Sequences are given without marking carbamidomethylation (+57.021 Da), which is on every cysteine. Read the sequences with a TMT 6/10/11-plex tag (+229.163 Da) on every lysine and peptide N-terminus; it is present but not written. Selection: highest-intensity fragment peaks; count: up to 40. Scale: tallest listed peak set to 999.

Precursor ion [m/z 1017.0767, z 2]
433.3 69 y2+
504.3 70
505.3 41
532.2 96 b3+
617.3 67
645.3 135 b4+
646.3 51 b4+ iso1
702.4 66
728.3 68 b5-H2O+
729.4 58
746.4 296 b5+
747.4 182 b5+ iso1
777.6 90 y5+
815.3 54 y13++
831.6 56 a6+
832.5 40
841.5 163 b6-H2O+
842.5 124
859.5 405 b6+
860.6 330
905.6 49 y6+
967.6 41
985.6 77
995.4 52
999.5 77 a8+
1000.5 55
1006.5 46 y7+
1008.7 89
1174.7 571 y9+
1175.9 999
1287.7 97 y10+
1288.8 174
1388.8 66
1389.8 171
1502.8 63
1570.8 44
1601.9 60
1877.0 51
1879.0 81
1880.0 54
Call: SSQLTLPATQCLAGK 99%
PTMs: only the fixed ones
Intensity explained: 47%
Bonds covered: 9 of 14
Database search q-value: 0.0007
Source protein: Immunoglobulin heavy constant alpha 1 (IGHA1, P01876)
Residues: 67-81
Protein's organism: Homo sapiens
Neutral mass: 2032.139 Da
Specificity: one end was not made by the enzyme
Order not shown by the fragments: S1-S2, P7-A8, C11-A13, G14-K15

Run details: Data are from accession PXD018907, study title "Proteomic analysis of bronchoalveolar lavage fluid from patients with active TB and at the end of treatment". The origin of the sample is Homo sapiens. Exploratory study of the host proteome in bronchoalveolar lavage fluid supernatant from tuberculosis patients, comparing active pretreatment TB cases with clinically cured patients at the end of standard 6-month therapy (one of whom later relapsed). All ten patient samples were multiplexed in a single TMT 10-plex set and fractionated into 10 fractions before LC-MS. BALF supernatant filtered, concentrated, albumin/IgG depleted, acetone precipitated, FASP trypsin digestion, TMT 10-plex labelling, pooled, C18 StageTip high-pH fractionation (10 fractions); nanoLC C18, Orbitrap Fusion Lumos, positive DDA SPS-MS3. Sample conditions: material: bronchoalveolar lavage fluid supernatant; mixed groups: active TB pretreatment and end of treatment in one TMT set; extract: albumin and IgG depleted, C18 StageTip fractionated peptides; fraction: fraction 7. Digestion: trypsin. Instrument = Orbitrap Fusion Lumos; fragmentation = CID. The fragment scans are low resolution (about ±0.5 m/z).